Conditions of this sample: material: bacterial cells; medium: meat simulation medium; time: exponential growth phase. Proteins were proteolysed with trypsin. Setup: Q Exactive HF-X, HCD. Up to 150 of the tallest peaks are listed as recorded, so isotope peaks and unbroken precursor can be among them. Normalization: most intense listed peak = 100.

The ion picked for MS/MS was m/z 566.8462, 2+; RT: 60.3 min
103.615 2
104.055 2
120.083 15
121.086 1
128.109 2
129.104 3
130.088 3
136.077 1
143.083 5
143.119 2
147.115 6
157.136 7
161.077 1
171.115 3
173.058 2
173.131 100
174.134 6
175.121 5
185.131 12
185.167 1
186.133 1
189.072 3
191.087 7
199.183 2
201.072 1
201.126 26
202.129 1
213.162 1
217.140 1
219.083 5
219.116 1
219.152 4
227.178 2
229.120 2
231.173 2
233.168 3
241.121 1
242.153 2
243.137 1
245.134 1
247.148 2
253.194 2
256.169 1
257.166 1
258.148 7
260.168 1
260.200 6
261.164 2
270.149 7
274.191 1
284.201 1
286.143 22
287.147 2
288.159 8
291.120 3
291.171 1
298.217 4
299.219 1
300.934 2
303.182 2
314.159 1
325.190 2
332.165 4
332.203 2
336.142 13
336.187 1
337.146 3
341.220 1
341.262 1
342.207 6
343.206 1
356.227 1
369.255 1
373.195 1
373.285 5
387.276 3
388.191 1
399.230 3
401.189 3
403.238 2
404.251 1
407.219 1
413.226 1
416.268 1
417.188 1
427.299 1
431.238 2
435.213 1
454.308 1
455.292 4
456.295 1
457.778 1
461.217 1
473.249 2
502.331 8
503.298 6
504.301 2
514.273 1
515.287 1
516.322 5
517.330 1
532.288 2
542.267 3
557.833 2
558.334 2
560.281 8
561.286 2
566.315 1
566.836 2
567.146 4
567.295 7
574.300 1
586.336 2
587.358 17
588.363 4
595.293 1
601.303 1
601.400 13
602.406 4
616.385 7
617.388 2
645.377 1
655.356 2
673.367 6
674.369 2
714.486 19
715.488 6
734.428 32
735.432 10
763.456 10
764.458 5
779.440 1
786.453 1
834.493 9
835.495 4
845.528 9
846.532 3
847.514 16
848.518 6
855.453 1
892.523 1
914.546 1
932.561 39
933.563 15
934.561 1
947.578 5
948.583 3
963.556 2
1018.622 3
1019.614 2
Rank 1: SLSMLVEIIK
How sure: 0.99
Molecular formula: C51H93N11O15S; Monoisotopic mass: 1131.6573 Da; Explained intensity: 48%; Backbone bonds with an ion: 8 of 9; Source protein: GTPase HflX (hflX, A0AAW9JKV7); Position in protein: 348-357; Species: Carnobacterium maltaromaticum; Neutral mass: 1131.678 Da; Order taken from the database: S1-L2
Fragment annotation:
Imm-M 104.06
y1-H2O 129.10
y1-NH3 130.09
y1 147.12
a2 173.13
a2 13C 174.13
internal-LV-CO 185.17
internal-SM-CO 191.09
internal-II-CO 199.18
internal-SM-H2O 201.07
b2 201.13
b2 13C 202.13
internal-LV 213.16
internal-ML-CO 217.14
internal-SM 219.08
internal-II 227.18
internal-VE 229.12
internal-EI 243.14
internal-ML 245.13
y2 260.20
b3-H2O 270.15
b3 288.16
internal-LVE 342.21
y3 373.29
b4-H2O 401.19
internal-SMLV 431.24
internal-LVEI 455.29
internal-LVEI 13C 456.30
y8-H2O++ 457.78
internal-MLVE 473.25
y4 502.33
b5-H2O 514.27
b5 532.29
precursor-H2O++ 557.83
precursor-H2O++ 13C 558.33
y5 601.40
y5 13C 602.41
y6 714.49
y6 13C 715.49
y7 845.53
y7 13C 846.53
y8-H2O 914.55
y8 932.56
y8 13C 933.56
y8 13C2 934.56
Probably co-isolated: DGLLFAEIVR, 2+, precursor 566.83. Ions: b2 173.06, y1 175.12, y2 274.19, b3 286.14, y3 387.28, b4 399.23, y4 516.32, y5 587.36, y6 734.43, y7 847.51